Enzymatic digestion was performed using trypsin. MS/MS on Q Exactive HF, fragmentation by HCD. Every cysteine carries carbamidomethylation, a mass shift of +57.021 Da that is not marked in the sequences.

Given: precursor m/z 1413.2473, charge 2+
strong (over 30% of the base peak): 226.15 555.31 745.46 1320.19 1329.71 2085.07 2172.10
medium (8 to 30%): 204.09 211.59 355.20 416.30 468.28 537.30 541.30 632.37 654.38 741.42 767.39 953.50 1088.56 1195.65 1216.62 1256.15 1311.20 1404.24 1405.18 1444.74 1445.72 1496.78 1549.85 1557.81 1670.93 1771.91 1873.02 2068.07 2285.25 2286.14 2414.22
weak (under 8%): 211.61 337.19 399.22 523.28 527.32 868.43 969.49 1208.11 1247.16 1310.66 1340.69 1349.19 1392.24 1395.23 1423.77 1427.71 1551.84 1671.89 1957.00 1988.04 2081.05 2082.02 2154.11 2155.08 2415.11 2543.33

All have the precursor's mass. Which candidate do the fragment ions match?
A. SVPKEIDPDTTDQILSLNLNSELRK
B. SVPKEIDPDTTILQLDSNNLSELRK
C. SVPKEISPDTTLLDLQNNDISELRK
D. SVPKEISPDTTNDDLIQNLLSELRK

Option C. b and y ions matched to peaks: 7 for A, 9 for B, 21 for C and 15 for D.

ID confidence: 99%
Peak annotations:
416.30	y3
632.37	y5
745.46	y6
1088.56	y9
1216.62	y10
1329.71	y11
1444.74	y12
1557.81	y13
1670.93	y14
1873.02	y16
1988.04	y17
2085.07	y18
2172.10	y19
2414.22	y21
1320.19	y23++
541.30	b5
654.38	b6
741.42	b7
953.50	b9
1496.78	b14
2081.05	b19
1427.71	y12-NH3
2068.07	y18-NH3
2154.11	y19-H2O
2155.08	y19-NH3
1311.20	y23-H2O++
523.28	b5-H2O
1404.24	p-H2O++
226.15	internal PK
337.19	internal PKE-H2O
355.20	internal PKE
555.31	internal PKEIS